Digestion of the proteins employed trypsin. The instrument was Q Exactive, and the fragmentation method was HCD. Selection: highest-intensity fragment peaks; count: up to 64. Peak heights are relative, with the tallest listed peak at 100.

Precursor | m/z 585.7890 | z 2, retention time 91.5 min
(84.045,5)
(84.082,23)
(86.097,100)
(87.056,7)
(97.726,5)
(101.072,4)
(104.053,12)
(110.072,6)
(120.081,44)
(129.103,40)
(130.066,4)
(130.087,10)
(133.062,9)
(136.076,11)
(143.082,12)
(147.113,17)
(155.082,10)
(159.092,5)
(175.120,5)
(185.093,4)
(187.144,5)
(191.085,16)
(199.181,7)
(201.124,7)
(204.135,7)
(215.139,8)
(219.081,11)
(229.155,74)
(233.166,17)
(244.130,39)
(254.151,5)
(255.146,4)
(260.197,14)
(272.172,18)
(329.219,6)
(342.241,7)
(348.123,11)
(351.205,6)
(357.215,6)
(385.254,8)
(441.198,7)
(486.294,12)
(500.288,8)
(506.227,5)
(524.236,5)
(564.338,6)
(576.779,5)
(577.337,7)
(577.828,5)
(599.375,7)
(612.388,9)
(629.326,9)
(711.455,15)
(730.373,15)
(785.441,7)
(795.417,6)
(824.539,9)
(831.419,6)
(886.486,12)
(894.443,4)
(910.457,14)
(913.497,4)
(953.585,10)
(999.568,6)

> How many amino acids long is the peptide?
The peptide is 10 residues long.

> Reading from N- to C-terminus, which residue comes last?
Arginine, R.

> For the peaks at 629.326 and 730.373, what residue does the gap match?
The two peaks differ by 101.047; this matches threonine (T), residue mass 101.048.

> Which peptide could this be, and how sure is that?
[-17.0265]-QDLTTEDIPR
Estimated probability: 99%

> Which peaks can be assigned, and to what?
84.045: a1, 86.097: immonium L/I, 101.072: immonium Q, 175.120: y1, 255.146: y2-NH3, 272.172: y2, 385.254: y3, 441.198: b4, 500.288: y4, 524.236: b5-H2O, 576.779: p-H2O^2, 629.326: y5, 730.373: y6, 831.419: y7